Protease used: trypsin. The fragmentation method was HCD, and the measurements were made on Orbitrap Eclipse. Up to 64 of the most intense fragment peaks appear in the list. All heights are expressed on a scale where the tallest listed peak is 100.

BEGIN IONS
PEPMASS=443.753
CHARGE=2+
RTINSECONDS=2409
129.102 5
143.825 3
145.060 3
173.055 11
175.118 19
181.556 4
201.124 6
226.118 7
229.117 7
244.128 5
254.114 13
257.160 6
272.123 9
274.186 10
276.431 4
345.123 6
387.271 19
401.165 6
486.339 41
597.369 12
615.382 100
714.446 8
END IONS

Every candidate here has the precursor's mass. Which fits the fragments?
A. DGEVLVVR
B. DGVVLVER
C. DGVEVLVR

DGVEVLVR, choice C.

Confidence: 0.99
Matched peaks:
145.06  a2
173.06  b2
175.12  y1
201.12  internal-VE-CO
229.12  internal-VE
244.13  a3
254.11  b3-H2O
257.16  y2-NH3
272.12  b3
274.19  y2
387.27  y3
401.17  b4
486.34  y4
597.37  y5-H2O
615.38  y5
714.45  y6